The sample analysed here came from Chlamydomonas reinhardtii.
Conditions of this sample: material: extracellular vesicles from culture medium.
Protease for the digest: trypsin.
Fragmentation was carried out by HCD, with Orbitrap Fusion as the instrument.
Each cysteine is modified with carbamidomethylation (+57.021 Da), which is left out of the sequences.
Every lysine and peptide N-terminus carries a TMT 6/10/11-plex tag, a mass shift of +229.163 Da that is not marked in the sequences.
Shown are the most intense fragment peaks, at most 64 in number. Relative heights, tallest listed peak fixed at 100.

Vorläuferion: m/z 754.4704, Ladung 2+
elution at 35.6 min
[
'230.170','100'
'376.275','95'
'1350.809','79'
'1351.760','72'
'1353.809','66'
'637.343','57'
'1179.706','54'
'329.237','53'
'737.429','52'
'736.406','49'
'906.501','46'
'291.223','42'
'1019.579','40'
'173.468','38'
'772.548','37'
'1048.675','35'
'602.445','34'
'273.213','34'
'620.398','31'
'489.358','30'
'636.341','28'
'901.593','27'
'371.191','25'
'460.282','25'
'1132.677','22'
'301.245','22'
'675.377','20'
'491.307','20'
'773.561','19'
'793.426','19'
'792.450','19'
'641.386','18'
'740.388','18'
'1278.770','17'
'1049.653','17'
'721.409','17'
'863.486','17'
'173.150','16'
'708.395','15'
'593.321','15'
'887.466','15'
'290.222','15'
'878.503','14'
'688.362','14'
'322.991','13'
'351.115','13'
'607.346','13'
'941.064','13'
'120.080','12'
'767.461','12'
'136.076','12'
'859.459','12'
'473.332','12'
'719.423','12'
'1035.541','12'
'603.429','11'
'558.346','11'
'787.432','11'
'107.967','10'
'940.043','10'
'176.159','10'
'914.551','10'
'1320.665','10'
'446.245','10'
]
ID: VMFEGILLK
Certainty: 0.99
Other contenders: none found
Modifications: only the fixed ones; Elemental formula: C66[13C]8H124N12[15N]2O16S; Intensity explained: 39%; Backbone bonds with an ion: 8 of 8; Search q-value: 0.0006; Protein match: Fructose-bisphosphate aldolase 1, chloroplastic (ALDCHL, Q42690); Residues the ladder does not order: none
Explained peaks: imm(F) = 120.080; whole tag = 230.170; a1 = 301.245; b1 = 329.237; y1 = 376.275; b2 = 460.282; y2 = 489.358; y3 = 602.445; b3 = 607.346; y5 = 772.548; b5 = 793.426; a6 = 878.503; y6 = 901.593; b6 = 906.501; b7 = 1019.579; y7 = 1048.675; b8 = 1132.677; y8 = 1179.706